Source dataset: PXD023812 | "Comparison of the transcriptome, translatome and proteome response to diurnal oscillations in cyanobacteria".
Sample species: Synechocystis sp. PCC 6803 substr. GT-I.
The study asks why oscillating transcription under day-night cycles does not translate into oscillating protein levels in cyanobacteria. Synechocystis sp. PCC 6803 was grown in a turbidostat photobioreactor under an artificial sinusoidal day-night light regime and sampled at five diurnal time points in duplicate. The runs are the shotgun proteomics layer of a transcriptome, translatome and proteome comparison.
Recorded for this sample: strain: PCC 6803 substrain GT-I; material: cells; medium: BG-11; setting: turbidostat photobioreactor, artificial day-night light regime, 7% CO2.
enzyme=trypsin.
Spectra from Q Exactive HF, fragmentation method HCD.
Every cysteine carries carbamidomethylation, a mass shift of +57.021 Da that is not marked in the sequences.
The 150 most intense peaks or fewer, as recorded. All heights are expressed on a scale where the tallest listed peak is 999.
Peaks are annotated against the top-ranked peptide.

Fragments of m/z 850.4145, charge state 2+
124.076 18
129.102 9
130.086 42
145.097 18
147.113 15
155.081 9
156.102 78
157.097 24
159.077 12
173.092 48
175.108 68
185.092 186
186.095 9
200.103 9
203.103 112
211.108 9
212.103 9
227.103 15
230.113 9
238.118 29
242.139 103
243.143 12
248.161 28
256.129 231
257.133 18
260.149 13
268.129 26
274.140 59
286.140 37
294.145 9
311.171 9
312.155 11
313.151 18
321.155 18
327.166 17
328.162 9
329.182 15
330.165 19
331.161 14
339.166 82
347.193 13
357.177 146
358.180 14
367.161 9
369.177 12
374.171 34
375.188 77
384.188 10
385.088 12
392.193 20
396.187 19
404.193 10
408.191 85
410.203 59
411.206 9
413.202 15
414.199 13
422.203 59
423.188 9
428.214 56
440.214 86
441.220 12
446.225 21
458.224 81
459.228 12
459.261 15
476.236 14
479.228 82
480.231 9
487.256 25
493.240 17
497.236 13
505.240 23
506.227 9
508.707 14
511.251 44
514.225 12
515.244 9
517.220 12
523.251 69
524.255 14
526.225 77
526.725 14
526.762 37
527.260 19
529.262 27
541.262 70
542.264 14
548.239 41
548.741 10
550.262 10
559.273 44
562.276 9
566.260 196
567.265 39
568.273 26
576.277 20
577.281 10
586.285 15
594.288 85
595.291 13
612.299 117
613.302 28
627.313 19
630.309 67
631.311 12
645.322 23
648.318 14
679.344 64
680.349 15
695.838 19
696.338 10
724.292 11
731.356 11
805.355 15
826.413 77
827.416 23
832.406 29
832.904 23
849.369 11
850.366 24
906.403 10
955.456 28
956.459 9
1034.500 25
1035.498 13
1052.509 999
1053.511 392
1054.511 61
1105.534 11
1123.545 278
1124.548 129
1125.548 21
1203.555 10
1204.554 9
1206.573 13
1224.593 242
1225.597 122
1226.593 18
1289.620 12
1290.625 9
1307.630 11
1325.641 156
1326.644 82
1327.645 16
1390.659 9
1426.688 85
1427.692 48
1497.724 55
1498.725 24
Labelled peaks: {"147.113": "y1", "248.161": "y2", "408.191": "y3", "479.228": "y4", "566.260": "y5", "679.344": "y6", "826.413": "y7", "955.456": "y8", "1052.509": "y9", "526.762": "y9(2+)", "1123.545": "y10", "562.276": "y10(2+)", "1224.593": "y11", "1325.641": "y12", "1426.688": "y13", "1497.724": "y14", "203.103": "b2", "274.140": "b3", "375.188": "b4", "476.236": "b5", "648.318": "b7", "129.102": "y1-H2O", "130.086": "y1-NH3", "1034.500": "y9-H2O", "1105.534": "y10-H2O", "1206.573": "y11-H2O", "1307.630": "y12-H2O", "185.092": "b2-H2O", "256.129": "b3-H2O", "357.177": "b4-H2O", "458.224": "b5-H2O", "559.273": "b6-H2O", "630.309": "b7-H2O", "175.108": "a2", "347.193": "a4", "145.097": "int(TA-CO)", "155.081": "int(TA-H2O)", "159.077": "int(SA)", "173.092": "int(TA)", "227.103": "int(PE)", "374.171": "int(PEF)", "487.256": "int(PEFI)", "645.322": "int(PEFISA)", "186.095": "b2-H2O 13C", "257.133": "b3-H2O 13C", "358.180": "b4-H2O 13C", "459.228": "b5-H2O 13C", "480.231": "y4 13C", "527.260": "y9(2+) 13C", "567.265": "y5 13C", "568.273": "y5 13C2", "631.311": "b7-H2O 13C", "680.349": "y6 13C", "827.416": "y7 13C", "956.459": "y8 13C", "1035.498": "y9-H2O 13C", "1053.511": "y9 13C", "1054.511": "y9 13C2", "1124.548": "y10 13C", "1125.548": "y10 13C2", "1225.597": "y11 13C", "1226.593": "y11 13C2", "1326.644": "y12 13C", "1327.645": "y12 13C2", "1427.692": "y13 13C", "1498.725": "y14 13C"}
Putative IDs:
1. TTATTTAPEFISACTK - firm, 99%
Modifications: only the fixed ones
Calculated monoisotopic mass: 1698.8135 Da
Cleavages seen: 14 of 15
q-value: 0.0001
Source protein: Threonine synthase (thrC, P73711)
Taxon: Synechocystis sp.
Neutral mass: 1698.814 Da
Order not fixed by the main ion series: none